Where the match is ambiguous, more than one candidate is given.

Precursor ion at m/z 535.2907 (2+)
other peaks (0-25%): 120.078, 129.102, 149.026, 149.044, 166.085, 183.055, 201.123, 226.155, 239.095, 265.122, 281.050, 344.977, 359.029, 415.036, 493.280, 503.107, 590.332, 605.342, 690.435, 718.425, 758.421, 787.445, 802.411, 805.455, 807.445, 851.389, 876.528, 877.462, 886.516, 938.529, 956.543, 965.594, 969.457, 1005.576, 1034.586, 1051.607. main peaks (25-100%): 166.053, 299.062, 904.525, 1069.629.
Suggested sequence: KPGPPQLSVM(+15.99)
Certainty: confident
Modified residues: oxidation on M10
Chemical formula: C47H80N12O14S
Calculated mass: 1068.5638 Da
Backbone bonds with an ion: 5 of 9
Taxon: Homo sapiens
Peak annotations: y1 = 166.053 | b9 = 904.525 | b8 = 805.455 | b8-H2O = 787.445 | b7 = 718.425 | y2 = 265.122 | a9 = 876.528 | b9-H2O = 886.516 | b2 = 226.155 | b6 = 605.342 | internal-PGPPQL = 590.332 | y2-CH4SO = 201.123

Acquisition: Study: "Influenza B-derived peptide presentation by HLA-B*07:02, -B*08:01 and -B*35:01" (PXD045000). The origin of the sample is Homo sapiens. No protease step here; the peptides were measured undigested. What were the spectra measured on? Q Exactive.